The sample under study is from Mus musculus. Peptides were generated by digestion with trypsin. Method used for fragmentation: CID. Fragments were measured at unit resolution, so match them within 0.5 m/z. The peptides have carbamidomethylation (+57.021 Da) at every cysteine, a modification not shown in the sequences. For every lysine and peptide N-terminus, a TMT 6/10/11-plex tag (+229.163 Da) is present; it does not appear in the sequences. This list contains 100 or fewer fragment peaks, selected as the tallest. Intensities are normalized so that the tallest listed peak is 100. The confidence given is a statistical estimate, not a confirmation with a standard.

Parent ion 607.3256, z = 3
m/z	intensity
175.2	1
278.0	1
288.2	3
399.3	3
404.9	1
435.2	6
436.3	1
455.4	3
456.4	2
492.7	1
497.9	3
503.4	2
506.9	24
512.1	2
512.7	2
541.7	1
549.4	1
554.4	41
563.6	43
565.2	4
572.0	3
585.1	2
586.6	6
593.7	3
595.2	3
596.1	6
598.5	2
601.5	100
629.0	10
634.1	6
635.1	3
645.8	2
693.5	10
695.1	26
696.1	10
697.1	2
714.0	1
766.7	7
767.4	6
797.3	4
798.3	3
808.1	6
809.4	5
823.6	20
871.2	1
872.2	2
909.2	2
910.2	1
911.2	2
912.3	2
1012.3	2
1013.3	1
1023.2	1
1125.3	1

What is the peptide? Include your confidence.
GAYIYNTLMEFIR
Confidence: almost certain

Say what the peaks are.
y2+ 288.2; y3+ 435.2; y3+ 13C 436.3; y7++ 455.4; b7++ 506.9; b8-H2O++ 554.4; b8++ 563.6; y9++ 593.7; p-H2O+++ 601.5; b9++ 629.0; b4+ 634.1; b4+ 13C 635.1; b10++ 693.5; y5+ 695.1; y5+ 13C 696.1; b11++ 766.7; b5+ 797.3; y6+ 808.1; b12++ 823.6; b6+ 911.2; b6+ 13C 912.3

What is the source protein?
Threonine--tRNA ligase 1, cytoplasmic (Tars1, Q9D0R2), residues 348 to 360.

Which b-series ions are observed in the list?
b4, b5, b6, b7, b8, b9, b10, b11 and b12.

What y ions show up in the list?
y2, y3, y5, y6, y7 and y9.

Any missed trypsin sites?
There are none.